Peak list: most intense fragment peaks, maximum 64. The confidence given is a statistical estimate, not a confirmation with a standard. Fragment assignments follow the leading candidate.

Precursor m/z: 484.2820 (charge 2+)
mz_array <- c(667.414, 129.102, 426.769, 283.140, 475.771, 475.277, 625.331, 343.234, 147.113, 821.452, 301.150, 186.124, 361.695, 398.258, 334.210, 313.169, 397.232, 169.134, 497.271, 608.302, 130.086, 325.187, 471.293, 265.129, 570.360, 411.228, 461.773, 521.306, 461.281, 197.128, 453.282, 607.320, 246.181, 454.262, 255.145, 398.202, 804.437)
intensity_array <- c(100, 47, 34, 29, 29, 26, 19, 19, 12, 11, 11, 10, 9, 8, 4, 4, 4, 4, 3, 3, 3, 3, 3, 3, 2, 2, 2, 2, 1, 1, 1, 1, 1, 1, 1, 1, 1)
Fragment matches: 129.102 -> y1-H2O, 130.086 -> y1-NH3, 147.113 -> y1, 169.134 -> internal-PV-CO, 186.124 -> internal-GK, 197.128 -> internal-PV, 246.181 -> y2, 283.140 -> b3-H2O, 301.150 -> b3, 313.169 -> b6++, 325.187 -> internal-PVQ, 334.210 -> y6++, 343.234 -> y3, 361.695 -> b7++, 398.202 -> b4, 398.258 -> y7++, 411.228 -> b8++, 426.769 -> y8++, 453.282 -> y4-H2O, 454.262 -> y4-NH3, 471.293 -> y4, 475.277 -> p-H2O++, 475.771 -> p-NH3++, 497.271 -> b5, 521.306 -> internal-PVQPV, 570.360 -> y5, 607.320 -> b6-H2O, 608.302 -> b6-NH3, 625.331 -> b6, 667.414 -> y6, 821.452 -> b8
Match: DGKPVQPVK (prob. 99%)
Modifications: none
Elemental formula: C43H74N12O13
Precursor mass error: -0.4 ppm
Explained intensity: 97%

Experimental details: The sample: run type: standard. The technique used to fragment the peptides was HCD. No biological sample was used; the peptides were synthesised.